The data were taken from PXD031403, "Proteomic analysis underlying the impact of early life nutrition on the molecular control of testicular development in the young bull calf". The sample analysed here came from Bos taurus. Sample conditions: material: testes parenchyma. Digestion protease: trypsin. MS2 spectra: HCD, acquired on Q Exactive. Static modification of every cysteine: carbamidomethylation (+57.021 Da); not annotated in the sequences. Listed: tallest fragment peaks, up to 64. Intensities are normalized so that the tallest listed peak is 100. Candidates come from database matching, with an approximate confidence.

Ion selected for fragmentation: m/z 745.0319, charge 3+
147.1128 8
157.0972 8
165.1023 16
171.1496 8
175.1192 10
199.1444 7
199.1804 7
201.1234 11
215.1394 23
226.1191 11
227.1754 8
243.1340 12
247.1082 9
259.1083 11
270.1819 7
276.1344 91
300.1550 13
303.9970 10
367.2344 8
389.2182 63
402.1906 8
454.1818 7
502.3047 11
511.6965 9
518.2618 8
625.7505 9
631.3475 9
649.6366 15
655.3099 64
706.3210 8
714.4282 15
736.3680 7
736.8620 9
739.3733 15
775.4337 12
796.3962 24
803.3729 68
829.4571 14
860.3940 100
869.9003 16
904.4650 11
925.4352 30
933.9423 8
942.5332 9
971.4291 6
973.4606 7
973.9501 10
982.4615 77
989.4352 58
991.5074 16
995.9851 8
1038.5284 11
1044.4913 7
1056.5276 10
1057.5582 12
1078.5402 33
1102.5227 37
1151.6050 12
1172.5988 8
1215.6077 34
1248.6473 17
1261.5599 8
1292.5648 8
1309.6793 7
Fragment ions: 175.1192 [y1 +R], 714.4282 [y6], 829.4571 [y7 +D], 942.5332 [y8 +L], 1057.5582 [y9 +D], 1172.5988 [y10 +D], 869.9003 [y15^2], 933.9423 [y16^2 +Q], 982.4615 [y17^2 +P], 655.3099 [y17^3], 157.0972 [b2 +VG], 270.1819 [b3 +I], 367.2344 [b4 +P], 973.4606 [b18^2], 925.4352 [y16-NH3^2], 973.9501 [y17-NH3^2], 1044.4913 [b10-NH3], 300.1550 [int. LDA]
Match: VGIPQENADHDDLDANQLLR, probability 0.99
Elemental formula: C93H149N29O35; Calculated mass: 2232.0771 Da; Precursor mass error: -1.4 ppm; Intensity explained: 26%; Cleavages seen: 11 of 19; Species: Bos taurus; Measured neutral mass: 2232.074 Da; Order not shown by the fragments: V1-G2, E6-H10, A15-L18
Looks chimeric with: FQLLEGPPETM(+15.99)GR [z=2] - 276.1344 [b2], 389.2182 [b3], 502.3047 [b4], 631.3475 [b5], 706.3210 [y6], 803.3729 [y7], 860.3940 [y8], 989.4352 [y9], 1102.5227 [y10], 1215.6077 [y11]